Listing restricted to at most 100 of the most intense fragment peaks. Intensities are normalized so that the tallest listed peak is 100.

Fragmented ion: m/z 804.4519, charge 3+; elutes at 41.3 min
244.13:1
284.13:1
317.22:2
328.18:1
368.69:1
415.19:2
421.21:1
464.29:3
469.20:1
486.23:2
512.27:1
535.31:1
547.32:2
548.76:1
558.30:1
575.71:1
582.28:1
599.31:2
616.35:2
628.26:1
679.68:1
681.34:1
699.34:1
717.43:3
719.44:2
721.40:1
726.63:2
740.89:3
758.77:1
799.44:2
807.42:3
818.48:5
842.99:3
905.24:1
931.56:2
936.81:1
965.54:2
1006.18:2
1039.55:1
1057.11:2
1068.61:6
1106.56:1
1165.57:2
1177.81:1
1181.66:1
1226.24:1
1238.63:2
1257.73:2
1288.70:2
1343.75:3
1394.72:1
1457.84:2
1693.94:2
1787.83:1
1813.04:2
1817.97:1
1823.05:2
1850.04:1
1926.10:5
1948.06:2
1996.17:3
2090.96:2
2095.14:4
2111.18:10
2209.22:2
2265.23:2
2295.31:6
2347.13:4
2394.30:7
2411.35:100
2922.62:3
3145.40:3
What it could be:
1. [+57.0215]-DKNALQNIILYHLTPGVFIGK - 65%
2. none of these - 35%
Measured neutral mass: 2410.334 Da
Peaks accounted for:
  317.22 y3
  415.19 b3
  421.21 b7^2+
  464.29 y4
  469.20 b4-NH3
  486.23 b4
  582.28 b5-NH3
  599.31 b5
  616.35 y11^2+
  717.43 y7
  740.89 b12^2+
  818.48 y8
  842.99 y15^2+
  931.56 y9
  965.54 b17-H2O^2+
  1039.55 b18-NH3^2+
  1068.61 y10
  1343.75 b11
  1457.84 y13
  1813.04 y16
  1926.10 y17
  1948.06 b17
  2095.14 b18
  2111.18 y19
  2265.23 b20
  2411.35 parent

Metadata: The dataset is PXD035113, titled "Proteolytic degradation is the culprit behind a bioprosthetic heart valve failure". In terms of species, the sample is from Homo sapiens. Digestion: trypsin. Instrument = maXis.